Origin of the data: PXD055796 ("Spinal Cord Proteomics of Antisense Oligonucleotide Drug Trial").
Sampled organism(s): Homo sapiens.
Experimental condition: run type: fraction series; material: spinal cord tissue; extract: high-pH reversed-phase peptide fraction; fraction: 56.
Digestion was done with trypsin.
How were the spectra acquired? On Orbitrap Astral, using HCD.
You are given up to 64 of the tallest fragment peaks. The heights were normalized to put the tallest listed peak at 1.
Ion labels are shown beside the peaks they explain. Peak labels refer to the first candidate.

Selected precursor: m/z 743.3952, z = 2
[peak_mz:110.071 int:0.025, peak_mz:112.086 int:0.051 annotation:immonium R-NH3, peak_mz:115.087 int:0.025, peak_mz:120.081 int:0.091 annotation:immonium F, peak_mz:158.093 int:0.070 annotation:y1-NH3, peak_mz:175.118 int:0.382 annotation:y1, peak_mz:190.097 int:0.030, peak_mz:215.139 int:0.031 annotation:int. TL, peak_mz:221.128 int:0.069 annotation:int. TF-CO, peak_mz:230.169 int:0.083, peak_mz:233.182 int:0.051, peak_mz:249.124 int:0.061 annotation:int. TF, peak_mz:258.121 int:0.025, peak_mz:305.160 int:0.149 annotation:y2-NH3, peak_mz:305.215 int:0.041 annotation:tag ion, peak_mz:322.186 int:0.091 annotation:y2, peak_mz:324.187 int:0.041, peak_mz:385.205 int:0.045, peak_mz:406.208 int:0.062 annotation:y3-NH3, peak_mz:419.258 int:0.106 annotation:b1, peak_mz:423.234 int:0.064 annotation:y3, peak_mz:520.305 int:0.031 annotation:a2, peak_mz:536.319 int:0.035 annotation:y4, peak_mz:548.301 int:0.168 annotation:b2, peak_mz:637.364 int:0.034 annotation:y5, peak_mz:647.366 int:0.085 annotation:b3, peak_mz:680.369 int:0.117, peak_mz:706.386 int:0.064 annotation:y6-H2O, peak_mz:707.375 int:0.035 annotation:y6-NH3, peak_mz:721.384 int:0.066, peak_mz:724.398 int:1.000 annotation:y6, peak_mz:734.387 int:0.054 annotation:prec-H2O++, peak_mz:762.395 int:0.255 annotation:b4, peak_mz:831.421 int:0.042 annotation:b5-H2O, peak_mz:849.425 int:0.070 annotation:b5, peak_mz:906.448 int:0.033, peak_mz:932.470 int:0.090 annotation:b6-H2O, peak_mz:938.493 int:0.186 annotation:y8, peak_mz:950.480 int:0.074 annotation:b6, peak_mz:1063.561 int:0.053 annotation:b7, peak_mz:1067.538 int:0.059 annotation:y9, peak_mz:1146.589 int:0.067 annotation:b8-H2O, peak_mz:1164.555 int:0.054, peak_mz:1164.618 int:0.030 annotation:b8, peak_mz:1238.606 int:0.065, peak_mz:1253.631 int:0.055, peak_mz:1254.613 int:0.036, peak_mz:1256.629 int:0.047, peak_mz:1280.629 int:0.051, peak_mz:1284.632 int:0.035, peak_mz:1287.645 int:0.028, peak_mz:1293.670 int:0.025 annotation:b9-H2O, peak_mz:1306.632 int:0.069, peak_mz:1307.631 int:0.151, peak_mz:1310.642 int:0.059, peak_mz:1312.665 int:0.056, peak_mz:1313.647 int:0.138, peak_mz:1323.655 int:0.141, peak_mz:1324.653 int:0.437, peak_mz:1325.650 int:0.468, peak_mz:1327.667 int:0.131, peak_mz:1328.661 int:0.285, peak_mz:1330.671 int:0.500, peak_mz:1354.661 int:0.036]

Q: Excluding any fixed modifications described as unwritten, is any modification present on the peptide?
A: Yes. To report: a TMTpro tag on the N-terminus.

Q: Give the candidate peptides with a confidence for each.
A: [TMTpro]-NEVDSTLTFR
Est. probability: 99%